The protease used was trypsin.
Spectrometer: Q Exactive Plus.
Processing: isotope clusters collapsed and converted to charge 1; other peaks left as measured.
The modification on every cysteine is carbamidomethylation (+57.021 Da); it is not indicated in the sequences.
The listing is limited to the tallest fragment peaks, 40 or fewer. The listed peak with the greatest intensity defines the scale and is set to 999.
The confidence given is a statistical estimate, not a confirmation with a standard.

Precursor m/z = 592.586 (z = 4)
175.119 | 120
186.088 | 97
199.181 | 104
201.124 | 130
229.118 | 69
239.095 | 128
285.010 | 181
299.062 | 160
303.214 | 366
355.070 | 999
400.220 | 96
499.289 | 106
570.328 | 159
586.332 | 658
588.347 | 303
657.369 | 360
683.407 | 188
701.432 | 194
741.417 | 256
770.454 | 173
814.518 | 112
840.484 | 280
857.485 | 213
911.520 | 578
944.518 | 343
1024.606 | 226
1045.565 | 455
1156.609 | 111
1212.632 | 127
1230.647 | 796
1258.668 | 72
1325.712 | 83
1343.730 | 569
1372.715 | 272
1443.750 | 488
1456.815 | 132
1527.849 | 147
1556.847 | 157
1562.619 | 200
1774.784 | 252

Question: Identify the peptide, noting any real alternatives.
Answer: DIIKDVGVAIIGQTSSLAPADKR [99%]

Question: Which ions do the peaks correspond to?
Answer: y1+ (175.119); internal GQ (186.088); a2+ (201.124); b2+ (229.118); y2+ (303.214); internal KDVG (400.220); y5+ (586.332); y6+ (657.369); b7+ (741.417); y7+ (770.454); b8+ (840.484); y8+ (857.485); b9+ (911.520); y9+ (944.518); b10+ (1024.606); y10+ (1045.565); y12-H2O+ (1212.632); y12+ (1230.647); y13-H2O+ (1325.712); y13+ (1343.730); y14+ (1456.815); y15+ (1527.849)